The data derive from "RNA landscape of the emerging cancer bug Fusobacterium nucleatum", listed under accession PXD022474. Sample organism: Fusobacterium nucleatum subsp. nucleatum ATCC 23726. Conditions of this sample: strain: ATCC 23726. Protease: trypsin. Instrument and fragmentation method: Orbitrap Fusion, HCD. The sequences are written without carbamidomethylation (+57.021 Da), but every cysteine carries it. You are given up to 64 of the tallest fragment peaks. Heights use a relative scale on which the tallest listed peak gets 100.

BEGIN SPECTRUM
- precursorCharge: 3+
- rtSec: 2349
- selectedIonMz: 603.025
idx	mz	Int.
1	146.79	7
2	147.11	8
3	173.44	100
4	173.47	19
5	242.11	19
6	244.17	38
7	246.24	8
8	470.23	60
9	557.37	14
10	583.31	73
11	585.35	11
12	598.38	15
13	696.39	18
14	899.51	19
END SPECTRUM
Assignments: 147.11: y1 | 244.17: y2 | 598.38: y6 | 899.51: y9 | 242.11: b3 | 470.23: b5 | 583.31: b6 | 696.39: b7
Suggested sequence: (+26.02)-SGAIDLIVIDSVAALVPK (confidence 40%)